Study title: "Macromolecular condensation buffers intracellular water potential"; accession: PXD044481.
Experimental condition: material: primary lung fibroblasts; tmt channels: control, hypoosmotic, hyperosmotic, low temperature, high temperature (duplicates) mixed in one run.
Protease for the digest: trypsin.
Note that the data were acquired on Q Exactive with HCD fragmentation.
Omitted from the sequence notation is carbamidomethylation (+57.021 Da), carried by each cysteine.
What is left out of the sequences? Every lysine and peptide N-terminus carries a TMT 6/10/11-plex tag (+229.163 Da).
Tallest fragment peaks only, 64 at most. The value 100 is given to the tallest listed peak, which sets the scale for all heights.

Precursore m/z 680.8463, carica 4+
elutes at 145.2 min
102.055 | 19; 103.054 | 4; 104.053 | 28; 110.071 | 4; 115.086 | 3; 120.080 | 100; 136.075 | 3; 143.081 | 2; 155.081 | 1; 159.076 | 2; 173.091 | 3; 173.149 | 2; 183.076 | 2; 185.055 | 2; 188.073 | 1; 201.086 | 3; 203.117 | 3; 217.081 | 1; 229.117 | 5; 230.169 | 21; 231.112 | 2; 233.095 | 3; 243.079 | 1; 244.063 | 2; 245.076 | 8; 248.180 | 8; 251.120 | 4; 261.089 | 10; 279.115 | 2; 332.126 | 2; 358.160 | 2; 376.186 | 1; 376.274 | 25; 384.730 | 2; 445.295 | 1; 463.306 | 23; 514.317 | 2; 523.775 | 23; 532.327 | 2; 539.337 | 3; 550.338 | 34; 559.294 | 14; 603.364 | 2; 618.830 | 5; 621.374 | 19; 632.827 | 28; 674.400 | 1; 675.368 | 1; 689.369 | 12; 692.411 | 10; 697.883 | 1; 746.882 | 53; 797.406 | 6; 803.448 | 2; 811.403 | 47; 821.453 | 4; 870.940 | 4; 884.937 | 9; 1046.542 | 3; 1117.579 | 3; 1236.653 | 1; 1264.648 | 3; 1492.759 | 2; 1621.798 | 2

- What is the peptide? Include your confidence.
  - VRGPEYDAFLDEFMEAASSK (99%)

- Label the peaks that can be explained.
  [(102.055, "imm E"), (104.053, "imm M"), (115.086, "int. AA-CO"), (120.080, "imm F"), (136.075, "imm Y"), (143.081, "int. AA"), (155.081, "int. GP"), (159.076, "int. AS"), (173.091, "int. EA-CO"), (183.076, "int. EA-H2O"), (201.086, "int. EA"), (217.081, "int. DE-CO"), (229.117, "int. LD"), (230.169, "intact tag"), (233.095, "int. ME-CO"), (243.079, "int. ME-H2O"), (245.076, "int. DE"), (251.120, "int. FM-CO"), (261.089, "int. ME"), (279.115, "int. FM"), (332.126, "int. MEA"), (358.160, "int. LDE"), (376.186, "int. FLD"), (376.274, "y1"), (384.730, "b5^2+"), (445.295, "y2-H2O"), (463.306, "y2"), (523.775, "b7^2+"), (532.327, "y3-H2O"), (550.338, "y3"), (559.294, "b8^2+"), (603.364, "y4-H2O"), (621.374, "y4"), (632.827, "b9^2+"), (674.400, "y5-H2O"), (689.369, "b10^2+"), (692.411, "y5"), (746.882, "b11^2+"), (803.448, "y6-H2O"), (811.403, "b12^2+"), (821.453, "y6"), (884.937, "b13^2+"), (1046.542, "b7"), (1117.579, "b8"), (1236.653, "a9"), (1264.648, "b9"), (1492.759, "b11"), (1621.798, "b12")]

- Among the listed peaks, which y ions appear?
  y1, y2, y3, y4, y5 and y6.

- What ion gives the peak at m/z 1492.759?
  The identity of the m/z 1492.759 peak is b11: the first 11 residues (VRGPEYDAFLD), charge 1+.

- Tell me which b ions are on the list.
  b5, b7, b8, b9, b10, b11, b12 and b13.